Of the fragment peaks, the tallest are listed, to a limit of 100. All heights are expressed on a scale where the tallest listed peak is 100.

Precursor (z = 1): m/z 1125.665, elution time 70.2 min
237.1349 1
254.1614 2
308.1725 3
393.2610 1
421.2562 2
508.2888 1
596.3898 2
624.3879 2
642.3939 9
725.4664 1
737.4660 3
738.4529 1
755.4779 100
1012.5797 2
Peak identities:
mz,ion
755.48,y7
737.47,y7-H2O
738.45,y7-NH3
254.16,int PR
Best candidate: GVVDPRAISVL (prob. 0.60)
Precursor neutral mass: 1124.658 Da

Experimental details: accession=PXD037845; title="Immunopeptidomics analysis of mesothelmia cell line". Sample organism: Homo sapiens. HLA class I immunopeptidome of a patient-derived epithelioid mesothelioma cell line, explored to find candidate tumor antigens (cancer testis antigens, endogenous retrovirus-derived and modified peptides) for vaccines. HLA-I peptides were immunoprecipitated from one cell line and fractionated into 10 pooled RP-HPLC fractions, each analysed by LC-MS/MS. The peptides were analyzed without enzymatic digestion. Data were collected on Orbitrap Fusion.